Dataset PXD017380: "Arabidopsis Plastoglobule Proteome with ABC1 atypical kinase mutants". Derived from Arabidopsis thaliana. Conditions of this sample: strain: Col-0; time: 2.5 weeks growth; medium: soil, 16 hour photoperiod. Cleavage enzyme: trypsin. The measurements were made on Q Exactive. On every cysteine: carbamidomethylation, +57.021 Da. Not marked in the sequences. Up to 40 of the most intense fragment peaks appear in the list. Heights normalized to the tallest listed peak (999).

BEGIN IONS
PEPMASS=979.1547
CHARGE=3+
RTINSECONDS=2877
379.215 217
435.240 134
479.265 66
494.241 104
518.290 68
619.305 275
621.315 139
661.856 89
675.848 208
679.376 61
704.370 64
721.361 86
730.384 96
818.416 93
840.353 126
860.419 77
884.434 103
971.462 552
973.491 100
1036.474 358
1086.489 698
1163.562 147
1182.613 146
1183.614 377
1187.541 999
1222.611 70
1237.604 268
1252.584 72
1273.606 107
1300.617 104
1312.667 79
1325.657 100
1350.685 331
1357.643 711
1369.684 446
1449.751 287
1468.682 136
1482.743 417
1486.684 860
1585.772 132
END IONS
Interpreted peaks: 379.215 y3; 435.240 b4; 494.241 y4; 619.305 b10++; 621.315 b5; 675.848 b11++; 721.361 y6; 818.416 b14++; 884.434 y7; 971.462 y8; 1036.474 y18-H2O++; 1086.489 y9; 1187.541 y10; 1237.604 b10; 1300.617 y11; 1350.685 b11; 1357.643 y12; 1449.751 b12; 1468.682 y13-H2O; 1486.684 y13; 1585.772 y14
Top hit: [+27.9949]-HVLGWKPEFDLVEGLTDSYNLDFGR
Match confidence: 0.70
Measured neutral mass: 2934.442 Da